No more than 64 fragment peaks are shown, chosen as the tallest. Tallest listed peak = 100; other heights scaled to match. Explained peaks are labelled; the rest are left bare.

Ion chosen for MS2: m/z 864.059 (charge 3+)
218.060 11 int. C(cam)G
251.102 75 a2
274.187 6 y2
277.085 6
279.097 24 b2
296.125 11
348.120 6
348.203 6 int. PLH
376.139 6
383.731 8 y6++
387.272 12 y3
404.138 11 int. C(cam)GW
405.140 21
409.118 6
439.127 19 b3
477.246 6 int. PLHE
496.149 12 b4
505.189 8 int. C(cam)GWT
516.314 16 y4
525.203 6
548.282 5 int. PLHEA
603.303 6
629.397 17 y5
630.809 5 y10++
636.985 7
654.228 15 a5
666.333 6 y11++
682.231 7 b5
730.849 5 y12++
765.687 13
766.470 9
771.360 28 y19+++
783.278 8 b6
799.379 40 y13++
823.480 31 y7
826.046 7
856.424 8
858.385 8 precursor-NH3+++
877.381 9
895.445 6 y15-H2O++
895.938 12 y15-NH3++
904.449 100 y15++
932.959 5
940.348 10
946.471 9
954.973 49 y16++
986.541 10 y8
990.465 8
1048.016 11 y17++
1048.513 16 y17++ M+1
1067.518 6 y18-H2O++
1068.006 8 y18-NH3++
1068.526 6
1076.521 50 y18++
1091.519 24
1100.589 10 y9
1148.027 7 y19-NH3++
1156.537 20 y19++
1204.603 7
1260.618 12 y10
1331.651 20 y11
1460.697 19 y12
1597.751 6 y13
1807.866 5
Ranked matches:
- DYC(cam)GWTPLHEAC(cam)NYGHLEIVR (0.99)
Elemental formula: C114H164N32O34S2
Theoretical neutral mass: 2589.1529 Da
Source protein: Tonsoku-like protein (TONSL, Q96HA7)
Precursor neutral mass: 2589.155 Da
Order taken from the database: D1-Y2, P7-L8, V20-R21

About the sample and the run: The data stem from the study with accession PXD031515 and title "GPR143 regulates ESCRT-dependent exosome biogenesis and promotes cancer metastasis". The sample analysed here came from Homo sapiens. Acquired on Q Exactive.